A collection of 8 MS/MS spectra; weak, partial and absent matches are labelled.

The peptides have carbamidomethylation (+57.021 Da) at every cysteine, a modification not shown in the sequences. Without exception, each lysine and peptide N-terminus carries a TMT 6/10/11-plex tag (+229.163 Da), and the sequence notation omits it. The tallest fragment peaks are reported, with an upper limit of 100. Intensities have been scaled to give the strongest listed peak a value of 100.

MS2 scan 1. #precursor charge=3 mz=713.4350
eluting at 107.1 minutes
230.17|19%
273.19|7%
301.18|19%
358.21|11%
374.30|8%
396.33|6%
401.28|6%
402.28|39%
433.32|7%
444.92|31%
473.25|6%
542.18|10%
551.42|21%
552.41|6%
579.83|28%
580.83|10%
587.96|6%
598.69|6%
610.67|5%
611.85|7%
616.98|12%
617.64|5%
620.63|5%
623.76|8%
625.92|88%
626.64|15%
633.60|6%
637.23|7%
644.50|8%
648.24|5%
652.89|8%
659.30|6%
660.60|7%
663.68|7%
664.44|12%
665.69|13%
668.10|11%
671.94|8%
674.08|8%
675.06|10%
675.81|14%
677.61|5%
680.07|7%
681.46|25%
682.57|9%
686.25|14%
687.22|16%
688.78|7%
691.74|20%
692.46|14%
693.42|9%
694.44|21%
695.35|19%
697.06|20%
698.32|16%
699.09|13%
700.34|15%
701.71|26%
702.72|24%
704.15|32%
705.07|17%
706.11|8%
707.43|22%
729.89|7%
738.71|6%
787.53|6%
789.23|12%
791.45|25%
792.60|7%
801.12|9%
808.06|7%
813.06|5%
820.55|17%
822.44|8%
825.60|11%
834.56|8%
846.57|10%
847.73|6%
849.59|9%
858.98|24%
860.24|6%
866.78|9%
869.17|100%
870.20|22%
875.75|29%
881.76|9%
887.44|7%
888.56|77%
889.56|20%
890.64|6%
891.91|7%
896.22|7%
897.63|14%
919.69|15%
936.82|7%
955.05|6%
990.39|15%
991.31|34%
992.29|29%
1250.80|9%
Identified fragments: 273.19 a1 | 301.18 b1 | 374.30 a2 | 396.33 y6 2+ | 402.28 b2 | 433.32 y2 | 444.92 y7 2+ | 616.98 b8-H2O 2+ | 625.92 b8 2+ | 681.46 a5 | 694.44 y5 | 791.45 y6 | 792.60 y6 isotope | 820.55 y12 2+ | 869.17 y13 2+ | 888.56 y7 | 889.56 y7 isotope | 919.69 y14 2+ | 1250.80 b8
Proposed sequence: ATPPIPSKPPGGFGK
Reliability: 99%
Theoretical neutral mass: 2137.2868 Da | Mass error: -1.7 ppm | Backbone bonds with an ion: 7 of 14 | Protein: SH3 and PX domain-containing protein 2A (SH3PXD2A, Q5TCZ1) | Residues: 945-959 | Order not fixed by the main ion series: P4-K8, G11-F13, G14-K15

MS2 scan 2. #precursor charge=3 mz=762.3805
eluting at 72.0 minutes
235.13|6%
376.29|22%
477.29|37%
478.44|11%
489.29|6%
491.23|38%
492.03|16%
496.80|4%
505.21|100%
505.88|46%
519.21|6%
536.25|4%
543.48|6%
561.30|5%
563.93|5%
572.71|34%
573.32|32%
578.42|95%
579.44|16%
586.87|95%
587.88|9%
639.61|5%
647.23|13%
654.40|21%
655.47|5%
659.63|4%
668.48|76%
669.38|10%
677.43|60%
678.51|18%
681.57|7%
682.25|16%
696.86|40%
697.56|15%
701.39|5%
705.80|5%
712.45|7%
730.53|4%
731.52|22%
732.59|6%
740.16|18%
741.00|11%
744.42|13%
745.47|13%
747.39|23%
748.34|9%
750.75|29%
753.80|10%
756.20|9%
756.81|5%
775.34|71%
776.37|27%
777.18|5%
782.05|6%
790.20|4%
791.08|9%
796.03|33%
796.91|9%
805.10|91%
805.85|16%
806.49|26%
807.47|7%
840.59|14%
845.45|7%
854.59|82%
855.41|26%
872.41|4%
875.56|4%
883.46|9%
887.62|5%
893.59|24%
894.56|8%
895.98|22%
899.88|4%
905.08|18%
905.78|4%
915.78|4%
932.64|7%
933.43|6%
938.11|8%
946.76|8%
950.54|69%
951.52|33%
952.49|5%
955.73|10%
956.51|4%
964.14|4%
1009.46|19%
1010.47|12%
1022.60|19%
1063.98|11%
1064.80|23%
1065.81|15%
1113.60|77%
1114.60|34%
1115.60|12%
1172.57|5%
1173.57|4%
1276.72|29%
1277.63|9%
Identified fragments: 376.29 y1 | 477.29 y2 | 478.44 y2 isotope | 491.23 a2 | 505.21 b6 2+ | 519.21 b2 | 561.30 y3-NH3 | 578.42 y3 | 579.44 y3 isotope | 586.87 b7 2+ | 647.23 b3 | 668.48 b8 2+ | 677.43 y4 | 678.51 y4 isotope | 696.86 b9 2+ | 731.52 b10-H2O 2+ | 756.20 y11 2+ | 775.34 b4 | 776.37 b4 isotope | 796.03 b11-H2O 2+ | 805.10 b11 2+ | 806.49 y5 | 807.47 y5 isotope | 845.45 b12-H2O 2+ | 854.59 b12 2+ | 872.41 b5 | 893.59 y6 | 894.56 y6 isotope | 895.98 b13-H2O 2+ | 905.08 b13 2+ | 950.54 y7 | 951.52 y7 isotope | 955.73 b14 2+ | 964.14 y14 2+ | 1009.46 b6 | 1010.47 b6 isotope | 1113.60 y8 | 1114.60 y8 isotope | 1172.57 b7 | 1173.57 b7 isotope | 1276.72 y9 | 1277.63 y9 isotope
Proposed sequence: ECQQPHYYGSEVTTK
Reliability: 99%
Theoretical neutral mass: 2284.1200 Da | Mass error: -0.1 ppm | Backbone bonds with an ion: 14 of 14 | Protein: Urokinase-type plasminogen activator (PLAU, P00749) | Residues: 344-358 | Order not fixed by the main ion series: none

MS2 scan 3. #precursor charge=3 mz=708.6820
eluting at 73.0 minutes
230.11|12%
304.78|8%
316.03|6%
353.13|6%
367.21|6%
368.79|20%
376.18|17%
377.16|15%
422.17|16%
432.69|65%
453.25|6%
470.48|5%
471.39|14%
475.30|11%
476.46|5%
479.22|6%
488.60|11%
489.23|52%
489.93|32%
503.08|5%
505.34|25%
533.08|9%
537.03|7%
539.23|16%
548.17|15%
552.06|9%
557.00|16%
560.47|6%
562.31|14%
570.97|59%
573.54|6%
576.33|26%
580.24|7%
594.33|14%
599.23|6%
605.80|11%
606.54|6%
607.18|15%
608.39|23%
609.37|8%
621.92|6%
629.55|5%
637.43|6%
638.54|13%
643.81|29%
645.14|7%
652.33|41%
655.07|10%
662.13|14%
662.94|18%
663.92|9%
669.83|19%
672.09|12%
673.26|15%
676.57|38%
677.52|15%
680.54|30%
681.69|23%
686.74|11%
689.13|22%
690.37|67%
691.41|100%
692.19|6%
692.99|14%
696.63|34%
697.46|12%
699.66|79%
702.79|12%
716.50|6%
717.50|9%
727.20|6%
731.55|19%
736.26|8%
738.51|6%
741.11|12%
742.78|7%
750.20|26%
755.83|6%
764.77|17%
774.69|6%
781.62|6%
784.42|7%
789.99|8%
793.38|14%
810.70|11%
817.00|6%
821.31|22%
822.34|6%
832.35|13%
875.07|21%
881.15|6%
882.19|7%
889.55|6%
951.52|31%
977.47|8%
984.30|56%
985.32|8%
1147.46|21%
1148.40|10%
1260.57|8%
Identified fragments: 304.78 b3 2+ | 368.79 b4 2+ | 376.18 y3 | 432.69 b5 2+ | 453.25 b2-H2O | 471.39 b2 | 489.23 b6 2+ | 552.06 y13 3+ | 570.97 b7 2+ | 608.39 b3 | 609.37 b3 isotope | 652.33 b8 2+ | 702.79 precursor-H2O 3+ | 736.26 b4 | 821.31 y7 | 822.34 y7 isotope | 875.07 b12 2+ | 977.47 b6 | 984.30 y8 | 985.32 y8 isotope | 1147.46 y9 | 1148.40 y9 isotope | 1260.57 y10
Proposed sequence: LQHQQLYYSQDDSNR
Reliability: 99%
Theoretical neutral mass: 2123.0235 Da | Mass error: +0.3 ppm | Backbone bonds with an ion: 8 of 14 | Protein: Plakophilin-4 (PKP4, Q99569) | Residues: 1109-1123 | Order not fixed by the main ion series: L1-Q2, S9-D12, S13-R15

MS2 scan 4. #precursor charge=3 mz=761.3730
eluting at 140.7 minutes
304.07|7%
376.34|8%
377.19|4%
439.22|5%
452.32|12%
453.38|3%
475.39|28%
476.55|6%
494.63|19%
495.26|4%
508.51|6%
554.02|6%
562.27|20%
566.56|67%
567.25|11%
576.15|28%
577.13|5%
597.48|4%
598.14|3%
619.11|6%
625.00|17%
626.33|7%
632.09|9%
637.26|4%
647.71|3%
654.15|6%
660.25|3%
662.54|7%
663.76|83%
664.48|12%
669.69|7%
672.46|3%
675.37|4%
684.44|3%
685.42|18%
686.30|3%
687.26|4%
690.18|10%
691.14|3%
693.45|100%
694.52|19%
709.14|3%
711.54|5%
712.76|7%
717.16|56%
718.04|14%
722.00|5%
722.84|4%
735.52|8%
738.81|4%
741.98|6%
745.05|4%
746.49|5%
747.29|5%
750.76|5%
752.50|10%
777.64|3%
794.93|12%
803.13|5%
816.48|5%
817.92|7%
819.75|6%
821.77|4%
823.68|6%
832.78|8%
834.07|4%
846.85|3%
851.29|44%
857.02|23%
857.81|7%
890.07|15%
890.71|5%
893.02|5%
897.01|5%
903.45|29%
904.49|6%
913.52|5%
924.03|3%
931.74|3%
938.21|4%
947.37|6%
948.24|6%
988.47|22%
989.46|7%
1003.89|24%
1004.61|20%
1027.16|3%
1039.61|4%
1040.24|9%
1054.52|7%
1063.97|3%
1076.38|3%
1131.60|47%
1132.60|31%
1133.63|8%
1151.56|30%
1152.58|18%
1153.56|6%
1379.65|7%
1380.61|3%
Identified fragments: 452.32 y7 2+ | 566.56 y9 2+ | 567.25 b8-H2O 2+ | 576.15 b8 2+ | 625.00 b9 2+ | 675.37 y5-H2O | 685.42 b4 | 686.30 b4 isotope | 690.18 b10 2+ | 693.45 y5 | 694.52 y5 isotope | 816.48 b5 | 903.45 y7 or a6 | 988.47 b7 | 989.46 b7 isotope | 1054.52 b16 2+ | 1131.60 y9 | 1132.60 y9 isotope | 1151.56 b8 | 1152.58 b8 isotope | 1379.65 b10 | 1380.61 b10 isotope
Proposed sequence: NNQVMDGYPMPIGQFWR
Reliability: 99%
Theoretical neutral mass: 2281.0975 Da | Mass error: -0.2 ppm | Backbone bonds with an ion: 8 of 16 | Protein: Matrix metalloproteinase-14 (MMP14, P50281) | Residues: 346-362 | Order not fixed by the main ion series: N1-V4, D6-G7, P11-I12, G13-W16

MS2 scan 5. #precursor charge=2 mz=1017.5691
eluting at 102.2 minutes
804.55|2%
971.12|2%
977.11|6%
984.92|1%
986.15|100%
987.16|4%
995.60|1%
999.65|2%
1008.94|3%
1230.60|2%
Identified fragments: 804.55 y5 | 1230.60 b10
Proposed sequence: STGPTQETQAPFIAK
Reliability: 60%

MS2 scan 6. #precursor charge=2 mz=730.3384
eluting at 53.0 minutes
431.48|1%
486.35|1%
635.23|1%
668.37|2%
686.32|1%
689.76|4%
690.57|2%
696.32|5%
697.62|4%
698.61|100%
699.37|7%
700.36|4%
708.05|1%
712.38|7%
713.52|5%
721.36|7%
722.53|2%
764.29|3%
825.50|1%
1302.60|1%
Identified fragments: 668.37 a4 | 696.32 b4 | 721.36 precursor-H2O 2+ | 764.29 y6
Proposed sequence: TYSDEANQM[+15.9949]R
Reliability: 60%

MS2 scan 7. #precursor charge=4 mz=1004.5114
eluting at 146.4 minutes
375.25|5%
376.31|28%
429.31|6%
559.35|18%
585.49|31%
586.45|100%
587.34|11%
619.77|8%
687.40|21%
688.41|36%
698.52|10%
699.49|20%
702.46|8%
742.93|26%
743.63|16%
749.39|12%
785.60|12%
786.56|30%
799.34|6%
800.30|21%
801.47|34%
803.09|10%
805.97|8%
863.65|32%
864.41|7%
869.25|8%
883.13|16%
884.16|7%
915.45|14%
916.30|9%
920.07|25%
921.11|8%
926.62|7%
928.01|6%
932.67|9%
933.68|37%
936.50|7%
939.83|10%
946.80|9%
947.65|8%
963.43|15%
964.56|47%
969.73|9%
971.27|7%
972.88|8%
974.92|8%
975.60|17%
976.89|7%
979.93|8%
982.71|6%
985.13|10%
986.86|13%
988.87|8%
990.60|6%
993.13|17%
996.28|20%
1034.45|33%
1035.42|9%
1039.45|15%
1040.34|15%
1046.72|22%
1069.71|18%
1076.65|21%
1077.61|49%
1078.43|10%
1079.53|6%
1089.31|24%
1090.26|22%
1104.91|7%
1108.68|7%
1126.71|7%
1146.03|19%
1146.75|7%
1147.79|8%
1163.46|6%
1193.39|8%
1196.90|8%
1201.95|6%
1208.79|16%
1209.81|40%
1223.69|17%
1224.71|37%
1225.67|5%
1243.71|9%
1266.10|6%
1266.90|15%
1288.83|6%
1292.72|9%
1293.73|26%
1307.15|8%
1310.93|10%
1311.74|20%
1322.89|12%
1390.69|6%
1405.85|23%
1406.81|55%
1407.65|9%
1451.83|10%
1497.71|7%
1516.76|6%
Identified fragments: 619.77 b8 2+ | 687.40 b4 | 742.93 b10 2+ | 799.34 b11 2+ | 800.30 b5 or y7-H2O | 803.09 y12 2+ | 863.65 b12 2+ | 883.13 y13 2+ or y21 3+ | 915.45 y8 | 916.30 y8 isotope | 920.07 b13 2+ | 926.62 y22 3+ | 969.73 b14 2+ | 1034.45 b15 2+ or b22 3+ | 1039.45 y16 2+ | 1069.71 b16 2+ | 1089.31 y17 2+ | 1146.03 y18 2+ | 1209.81 y19 2+ | 1266.10 y20 2+
Proposed sequence: RGEDLFMCMDIQLVEALCGFQKPISTLDNR
Reliability: 99%
Theoretical neutral mass: 4014.0241 Da | Mass error: -1.9 ppm | Backbone bonds with an ion: 10 of 29 | Protein: DnaJ homolog subfamily A member 1 (DNAJA1, P31689) | Residues: 254-283 | Order not fixed by the main ion series: R1-D4, L5-C8, M9-D10, E15-A16, L17-C18, G19-K22, P23-R30

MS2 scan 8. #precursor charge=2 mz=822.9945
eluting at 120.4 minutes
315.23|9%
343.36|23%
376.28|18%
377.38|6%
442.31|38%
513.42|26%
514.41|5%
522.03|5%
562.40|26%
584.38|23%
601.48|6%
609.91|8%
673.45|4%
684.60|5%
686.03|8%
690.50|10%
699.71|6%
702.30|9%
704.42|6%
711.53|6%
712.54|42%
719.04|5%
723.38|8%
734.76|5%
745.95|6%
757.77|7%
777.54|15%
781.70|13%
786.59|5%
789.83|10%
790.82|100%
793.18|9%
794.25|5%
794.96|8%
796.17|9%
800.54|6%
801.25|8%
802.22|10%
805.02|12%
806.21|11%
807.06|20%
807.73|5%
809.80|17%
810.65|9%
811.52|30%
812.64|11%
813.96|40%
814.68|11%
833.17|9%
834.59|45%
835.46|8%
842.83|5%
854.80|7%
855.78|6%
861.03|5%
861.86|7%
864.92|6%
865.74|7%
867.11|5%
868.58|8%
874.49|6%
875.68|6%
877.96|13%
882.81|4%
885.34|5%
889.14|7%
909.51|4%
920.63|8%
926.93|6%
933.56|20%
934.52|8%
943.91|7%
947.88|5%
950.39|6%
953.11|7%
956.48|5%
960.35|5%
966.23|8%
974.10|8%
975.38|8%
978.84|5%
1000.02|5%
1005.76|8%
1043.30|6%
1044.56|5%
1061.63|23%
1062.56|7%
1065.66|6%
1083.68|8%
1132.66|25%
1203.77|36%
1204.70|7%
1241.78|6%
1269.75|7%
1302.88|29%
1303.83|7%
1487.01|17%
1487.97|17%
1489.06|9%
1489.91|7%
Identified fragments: 315.23 a1 | 343.36 b1 | 376.28 y1 | 377.38 y1 isotope | 442.31 b2 | 513.42 b3 | 514.41 b3 isotope | 562.40 y2 | 584.38 b4 | 673.45 y3-NH3 | 690.50 y3 | 712.54 b5 | 777.54 y4 | 811.52 b6 | 812.64 b6 isotope | 813.96 precursor-H2O 2+ | 834.59 y5 | 835.46 y5 isotope | 868.58 b7 | 933.56 y6 | 934.52 y6 isotope | 1044.56 y7-NH3 | 1061.63 y7 | 1062.56 y7 isotope | 1065.66 b9-H2O | 1083.68 b9 | 1132.66 y8 | 1203.77 y9 | 1204.70 y9 isotope | 1241.78 a10 | 1269.75 b10 | 1302.88 y10 | 1303.83 y10 isotope
Proposed sequence: LVAAQVGSQWK
Reliability: 99%
Theoretical neutral mass: 1643.9765 Da | Mass error: -1.2 ppm | Backbone bonds with an ion: 10 of 10 | Protein: Tumor necrosis factor receptor superfamily member 21 (TNFRSF21, O75509) | Residues: 421-431 | Order not fixed by the main ion series: none

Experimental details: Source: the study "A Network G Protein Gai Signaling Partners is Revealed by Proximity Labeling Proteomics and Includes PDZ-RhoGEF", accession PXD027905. Taxonomy: Homo sapiens. The study used BioID2 proximity labeling in intact cells to find proteins that selectively interact with the GTP-bound (active) form of Gαi1. Biotinylated proteins from cells expressing BioID2-tagged Gαi1 constructs, including a constitutively active mutant, were compared by TMT 10-plex quantitative proteomics. All conditions are multiplexed in one pooled, fractionated sample. Peptides were generated by digestion with trypsin. Acquisition: CID on Orbitrap Fusion. Fragment masses are of low resolution, good to about 0.5 m/z.